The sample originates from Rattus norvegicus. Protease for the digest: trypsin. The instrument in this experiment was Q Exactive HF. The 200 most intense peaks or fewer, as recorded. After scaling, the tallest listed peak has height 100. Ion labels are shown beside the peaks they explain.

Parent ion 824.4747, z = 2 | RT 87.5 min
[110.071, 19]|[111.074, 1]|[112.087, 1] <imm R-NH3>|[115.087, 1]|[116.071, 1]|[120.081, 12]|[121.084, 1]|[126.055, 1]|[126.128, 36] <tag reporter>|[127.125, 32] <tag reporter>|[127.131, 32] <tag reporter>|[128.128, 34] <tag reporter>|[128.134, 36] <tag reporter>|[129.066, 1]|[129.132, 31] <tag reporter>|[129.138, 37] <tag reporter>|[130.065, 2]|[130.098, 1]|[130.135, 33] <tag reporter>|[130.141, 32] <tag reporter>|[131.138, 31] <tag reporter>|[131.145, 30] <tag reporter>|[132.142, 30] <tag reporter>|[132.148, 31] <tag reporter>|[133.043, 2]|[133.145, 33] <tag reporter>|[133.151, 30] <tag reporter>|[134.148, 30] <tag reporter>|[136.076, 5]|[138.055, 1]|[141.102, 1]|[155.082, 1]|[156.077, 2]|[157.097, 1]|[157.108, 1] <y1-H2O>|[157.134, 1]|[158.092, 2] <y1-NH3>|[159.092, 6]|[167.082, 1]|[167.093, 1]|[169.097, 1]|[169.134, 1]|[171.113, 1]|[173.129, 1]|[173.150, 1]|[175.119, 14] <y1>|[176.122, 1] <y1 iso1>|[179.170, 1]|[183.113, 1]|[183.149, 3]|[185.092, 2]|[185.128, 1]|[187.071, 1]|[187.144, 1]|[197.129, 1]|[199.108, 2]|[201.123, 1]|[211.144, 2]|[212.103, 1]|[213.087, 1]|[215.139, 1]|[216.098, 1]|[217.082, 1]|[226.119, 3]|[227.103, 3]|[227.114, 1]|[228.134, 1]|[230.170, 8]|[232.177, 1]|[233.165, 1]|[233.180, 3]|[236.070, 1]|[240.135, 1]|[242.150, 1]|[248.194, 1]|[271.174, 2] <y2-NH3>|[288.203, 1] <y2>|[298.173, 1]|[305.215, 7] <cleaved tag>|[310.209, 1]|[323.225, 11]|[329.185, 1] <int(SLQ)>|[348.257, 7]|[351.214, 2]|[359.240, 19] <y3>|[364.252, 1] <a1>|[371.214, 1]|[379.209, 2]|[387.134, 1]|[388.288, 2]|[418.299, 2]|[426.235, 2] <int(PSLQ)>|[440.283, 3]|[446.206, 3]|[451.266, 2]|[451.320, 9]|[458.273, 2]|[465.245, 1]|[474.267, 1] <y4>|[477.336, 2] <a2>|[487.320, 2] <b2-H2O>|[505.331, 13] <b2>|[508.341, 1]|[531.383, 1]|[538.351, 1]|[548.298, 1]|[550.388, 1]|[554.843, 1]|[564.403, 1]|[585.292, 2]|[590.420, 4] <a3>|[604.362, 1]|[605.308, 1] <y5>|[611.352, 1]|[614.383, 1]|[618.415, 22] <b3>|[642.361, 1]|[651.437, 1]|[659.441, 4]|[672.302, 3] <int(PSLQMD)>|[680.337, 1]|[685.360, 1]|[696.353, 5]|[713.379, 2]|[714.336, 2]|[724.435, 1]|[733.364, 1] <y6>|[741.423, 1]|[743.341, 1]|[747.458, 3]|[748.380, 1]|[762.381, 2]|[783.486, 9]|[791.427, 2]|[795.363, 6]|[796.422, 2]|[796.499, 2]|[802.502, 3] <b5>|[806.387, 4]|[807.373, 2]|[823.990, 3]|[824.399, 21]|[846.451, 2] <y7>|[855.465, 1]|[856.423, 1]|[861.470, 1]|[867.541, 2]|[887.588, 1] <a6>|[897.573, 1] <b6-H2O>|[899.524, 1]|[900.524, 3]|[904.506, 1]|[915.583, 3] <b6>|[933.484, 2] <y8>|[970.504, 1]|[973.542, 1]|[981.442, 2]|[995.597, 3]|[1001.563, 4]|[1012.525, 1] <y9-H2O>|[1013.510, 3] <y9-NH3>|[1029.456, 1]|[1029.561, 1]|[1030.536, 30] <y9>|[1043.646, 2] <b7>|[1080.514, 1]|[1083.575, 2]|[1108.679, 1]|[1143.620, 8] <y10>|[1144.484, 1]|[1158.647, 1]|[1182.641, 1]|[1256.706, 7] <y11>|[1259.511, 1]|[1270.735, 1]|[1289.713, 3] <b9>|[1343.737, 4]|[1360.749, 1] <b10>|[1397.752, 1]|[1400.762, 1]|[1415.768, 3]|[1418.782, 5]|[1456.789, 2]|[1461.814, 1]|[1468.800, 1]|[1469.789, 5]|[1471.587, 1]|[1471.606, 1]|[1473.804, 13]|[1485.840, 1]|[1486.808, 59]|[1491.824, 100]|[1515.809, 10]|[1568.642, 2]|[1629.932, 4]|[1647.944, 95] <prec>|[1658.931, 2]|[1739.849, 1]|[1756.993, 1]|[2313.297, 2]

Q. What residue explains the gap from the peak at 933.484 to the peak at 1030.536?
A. The separation is 97.052, consistent with proline (P) at residue mass 97.053.

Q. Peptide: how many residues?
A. It contains 12 residues.

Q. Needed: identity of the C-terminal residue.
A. Arginine (R).

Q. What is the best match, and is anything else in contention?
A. [TMTpro]-SLLPSLQMDALR
How sure: almost certain

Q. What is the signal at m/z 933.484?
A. Ion: y8. m/z: 933.484. Corresponds to the last 8 residues (SLQMDALR), charge 1+.

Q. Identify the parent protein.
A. Connector enhancer of kinase suppressor of ras 2 (Cnksr2, Q9Z1T4), residues 510 to 521.

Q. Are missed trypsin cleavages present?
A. None were missed.

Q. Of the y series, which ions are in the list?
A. y1, y2, y3, y4, y5, y6, y7, y8, y9, y10 and y11.